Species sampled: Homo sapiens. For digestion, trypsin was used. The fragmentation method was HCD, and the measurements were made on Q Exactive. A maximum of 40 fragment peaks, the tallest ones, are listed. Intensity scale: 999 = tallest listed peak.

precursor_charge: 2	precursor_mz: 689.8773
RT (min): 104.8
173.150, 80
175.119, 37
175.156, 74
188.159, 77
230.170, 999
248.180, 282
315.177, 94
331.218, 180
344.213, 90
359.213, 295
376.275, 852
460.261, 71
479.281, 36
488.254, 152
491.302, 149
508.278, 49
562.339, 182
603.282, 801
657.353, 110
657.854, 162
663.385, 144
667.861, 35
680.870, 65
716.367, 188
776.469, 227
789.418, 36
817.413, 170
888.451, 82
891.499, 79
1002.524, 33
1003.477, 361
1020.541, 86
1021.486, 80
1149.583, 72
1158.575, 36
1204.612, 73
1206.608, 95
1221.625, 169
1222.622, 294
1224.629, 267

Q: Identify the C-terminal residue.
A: K, that is, lysine.

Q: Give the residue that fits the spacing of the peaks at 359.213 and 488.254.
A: The separation is 129.041, consistent with glutamate (E) at residue mass 129.043.

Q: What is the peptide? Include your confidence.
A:
1. (+229.16)-EEDLTADK(+229.16): 0.99

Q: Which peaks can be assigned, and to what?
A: 230.170 tag ion | 331.218 a1 | 359.213 b1 | 376.275 y1 | 460.261 a2 | 488.254 b2 | 491.302 y2 | 562.339 y3 | 603.282 b3 | 663.385 y4 | 680.870 precursor-H2O²⁺ | 716.367 b4 | 776.469 y5 | 789.418 a5 | 817.413 b5 | 888.451 b6 | 891.499 y6 | 1002.524 y7-H2O | 1003.477 b7 | 1020.541 y7

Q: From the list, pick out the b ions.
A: b1, b2, b3, b4, b5, b6 and b7.

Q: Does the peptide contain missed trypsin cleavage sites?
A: No.